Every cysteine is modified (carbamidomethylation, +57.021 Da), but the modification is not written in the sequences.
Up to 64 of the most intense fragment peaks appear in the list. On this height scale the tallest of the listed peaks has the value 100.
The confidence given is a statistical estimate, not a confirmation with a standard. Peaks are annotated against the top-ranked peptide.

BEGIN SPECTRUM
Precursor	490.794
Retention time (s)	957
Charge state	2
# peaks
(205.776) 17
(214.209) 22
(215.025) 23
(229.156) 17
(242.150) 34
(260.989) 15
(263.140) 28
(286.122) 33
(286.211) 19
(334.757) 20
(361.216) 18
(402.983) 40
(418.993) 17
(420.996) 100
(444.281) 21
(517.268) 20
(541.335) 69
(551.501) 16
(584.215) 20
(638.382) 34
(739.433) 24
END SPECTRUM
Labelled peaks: 444.281 y3 +PK[Lactyl]K | 541.335 y4 +P | 638.382 y5 +P | 739.433 y6 +T | 242.150 b2 +IQ | 361.216 y6-H2O²⁺
Top candidate: IQTPPPK[Lactyl]K
How sure: 80%
Not ruled out: IQTPPPKK[Lactyl] 10%
Positional isomers that this scan does not fully resolve.
From protein: Protein PRRC2A (PRRC2A, P48634)
Organism: Homo sapiens
Neutral mass: 979.573 Da

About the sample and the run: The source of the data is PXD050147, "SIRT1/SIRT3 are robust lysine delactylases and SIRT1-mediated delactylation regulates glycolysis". The sample originates from Homo sapiens. Sample conditions: strain: HepG2; material: cells; health: hepatoblastoma; genotype: wild type; extract: lysine lactylation peptide enrichment (pan anti-Kla). Digestion enzyme: trypsin. Spectra were recorded on Q Exactive HF using HCD fragmentation.